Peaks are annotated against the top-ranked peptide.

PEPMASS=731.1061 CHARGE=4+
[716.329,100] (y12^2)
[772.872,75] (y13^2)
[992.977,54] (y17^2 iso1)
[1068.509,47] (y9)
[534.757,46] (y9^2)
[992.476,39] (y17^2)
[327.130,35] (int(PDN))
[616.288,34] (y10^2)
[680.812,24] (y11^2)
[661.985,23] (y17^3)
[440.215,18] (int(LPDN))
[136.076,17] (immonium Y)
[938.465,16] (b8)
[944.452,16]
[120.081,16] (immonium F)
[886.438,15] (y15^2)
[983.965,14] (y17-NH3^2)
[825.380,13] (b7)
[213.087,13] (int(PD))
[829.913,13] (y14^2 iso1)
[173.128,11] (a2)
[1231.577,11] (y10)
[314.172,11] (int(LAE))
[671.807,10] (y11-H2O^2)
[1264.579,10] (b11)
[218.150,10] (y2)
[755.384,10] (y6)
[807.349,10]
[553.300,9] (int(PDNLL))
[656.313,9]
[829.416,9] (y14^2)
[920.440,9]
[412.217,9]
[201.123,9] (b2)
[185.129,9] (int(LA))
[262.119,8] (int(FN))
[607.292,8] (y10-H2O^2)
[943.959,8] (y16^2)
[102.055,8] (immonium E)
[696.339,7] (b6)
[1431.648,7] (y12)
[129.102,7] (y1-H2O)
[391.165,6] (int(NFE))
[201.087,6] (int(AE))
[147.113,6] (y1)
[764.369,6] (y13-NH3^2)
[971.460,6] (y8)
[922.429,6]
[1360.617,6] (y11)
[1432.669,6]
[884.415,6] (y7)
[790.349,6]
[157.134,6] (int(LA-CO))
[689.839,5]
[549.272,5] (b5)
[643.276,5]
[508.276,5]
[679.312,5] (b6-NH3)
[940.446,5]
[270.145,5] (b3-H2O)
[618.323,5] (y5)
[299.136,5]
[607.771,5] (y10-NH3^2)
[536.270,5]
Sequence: LSSFNFELPDNLLAEYPSEHRDEAK (prob. 0.99)
Chemical formula: C130H193N33O44
Mass error: +2.5 ppm
Matched intensity: 89%
Protein's organism: Cellulophaga lytica

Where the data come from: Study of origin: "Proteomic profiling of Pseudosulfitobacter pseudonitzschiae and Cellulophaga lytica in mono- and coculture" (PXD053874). Organisms in this study: Cellulophaga lytica and Pseudosulfitobacter pseudonitzschiae. Conditions of this sample: material: cells from agar colonies; medium: RMAR agar (1.2% agar). Digestion of the proteins employed trypsin. The instrument in this experiment was Orbitrap Exploris 480; ions were fragmented by HCD.